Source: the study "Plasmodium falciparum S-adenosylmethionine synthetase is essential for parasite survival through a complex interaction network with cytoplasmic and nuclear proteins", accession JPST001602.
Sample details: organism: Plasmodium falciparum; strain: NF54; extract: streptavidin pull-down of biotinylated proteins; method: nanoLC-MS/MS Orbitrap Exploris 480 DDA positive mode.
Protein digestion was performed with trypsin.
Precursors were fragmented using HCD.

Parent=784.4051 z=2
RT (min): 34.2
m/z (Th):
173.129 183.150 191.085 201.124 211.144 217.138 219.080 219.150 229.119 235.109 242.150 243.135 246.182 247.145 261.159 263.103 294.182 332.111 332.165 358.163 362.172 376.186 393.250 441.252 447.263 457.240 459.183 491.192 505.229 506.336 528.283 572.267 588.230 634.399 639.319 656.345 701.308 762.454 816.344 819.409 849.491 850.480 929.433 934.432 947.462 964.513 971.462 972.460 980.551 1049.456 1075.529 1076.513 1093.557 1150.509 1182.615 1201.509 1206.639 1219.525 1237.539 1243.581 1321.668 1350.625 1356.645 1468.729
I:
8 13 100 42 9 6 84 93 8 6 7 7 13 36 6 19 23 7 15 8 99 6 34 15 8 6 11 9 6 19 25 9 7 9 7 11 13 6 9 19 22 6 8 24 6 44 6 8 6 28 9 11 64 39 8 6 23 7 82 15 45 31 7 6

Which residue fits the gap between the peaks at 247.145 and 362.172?
The separation is 115.027, consistent with aspartate (D) at residue mass 115.027.

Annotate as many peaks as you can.
int. DI-CO at 201.124, a2 at 219.150, int. DI at 229.119, int. FD-CO at 235.109, int. QI at 242.150, int. IE at 243.135, y2 at 246.182, b2 at 247.145, int. IF at 261.159, int. FD at 263.103, int. EDS at 332.111, int. DIE at 358.163, b3 at 362.172, int. FDI at 376.186, y3 at 393.250, int. SQQI at 457.240, int. DSQQ at 459.183, int. FDIE at 505.229, y4 at 506.336, y5 at 634.399, b6-H2O at 701.308, y6 at 762.454, y7 at 849.491, y8 at 964.513, y9 at 1093.557, y10 at 1206.639, y11 at 1321.668, y12 at 1468.729

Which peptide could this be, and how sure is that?
* VFDIEDSQQIFVK	99%
Apparently also in the isolation window: SMLSTDDYQSFFK [z=2] - b2 at 219.080, y2 at 294.182, b3 at 332.165, y3 at 441.252, y4 at 528.283, y5 at 656.345, y6 at 819.409, y7 at 934.432, y8 at 1049.456, y9 at 1150.509, y10 at 1237.539, y11 at 1350.625